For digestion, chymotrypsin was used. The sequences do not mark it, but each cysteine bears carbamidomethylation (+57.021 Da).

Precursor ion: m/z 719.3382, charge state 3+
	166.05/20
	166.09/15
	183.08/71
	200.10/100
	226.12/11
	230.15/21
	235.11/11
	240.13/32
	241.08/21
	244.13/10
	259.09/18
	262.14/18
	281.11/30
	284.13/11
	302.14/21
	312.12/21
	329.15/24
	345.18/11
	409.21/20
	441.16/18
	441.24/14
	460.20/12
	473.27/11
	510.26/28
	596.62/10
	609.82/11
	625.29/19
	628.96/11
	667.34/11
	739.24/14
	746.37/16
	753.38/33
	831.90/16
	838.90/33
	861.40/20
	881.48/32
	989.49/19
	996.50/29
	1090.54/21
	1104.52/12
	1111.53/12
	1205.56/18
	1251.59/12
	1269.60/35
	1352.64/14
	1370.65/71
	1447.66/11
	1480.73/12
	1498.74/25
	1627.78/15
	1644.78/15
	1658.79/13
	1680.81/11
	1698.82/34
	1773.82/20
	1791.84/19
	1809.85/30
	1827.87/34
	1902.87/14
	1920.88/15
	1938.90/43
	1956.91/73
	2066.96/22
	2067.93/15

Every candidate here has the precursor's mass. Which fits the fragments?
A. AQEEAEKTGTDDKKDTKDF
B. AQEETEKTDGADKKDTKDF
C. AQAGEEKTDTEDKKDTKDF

The answer is A. Count the b and y ions that match: 19 for A, 14 for B and 11 for C.

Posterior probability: 99%
Explained peaks: [(166.09, "y(1)"), (183.08, "b(2)-NH3"), (200.10, "b(2)"), (230.15, "internal-KT"), (241.08, "internal-EE-H2O"), (244.13, "internal-DK"), (259.09, "internal-EE"), (281.11, "y(2)"), (312.12, "b(3)-NH3"), (329.15, "b(3)"), (345.18, "internal-KDT"), (409.21, "y(3)"), (441.16, "b(4)-NH3"), (441.24, "y(7)^2+"), (460.20, "internal-TDDK"), (473.27, "internal-KKDT"), (510.26, "y(4)"), (625.29, "y(5)"), (753.38, "y(6)"), (881.48, "y(7)"), (996.50, "y(8)"), (1111.53, "y(9)"), (1251.59, "y(11)-H2O"), (1269.60, "y(11)"), (1352.64, "y(12)-H2O"), (1370.65, "y(12)"), (1480.73, "y(13)-H2O"), (1498.74, "y(13)"), (1627.78, "y(14)"), (1680.81, "y(15)-H2O"), (1698.82, "y(15)"), (1809.85, "y(16)-H2O"), (1827.87, "y(16)"), (1938.90, "y(17)-H2O"), (1956.91, "y(17)"), (2066.96, "y(18)-H2O"), (2067.93, "y(18)-NH3")]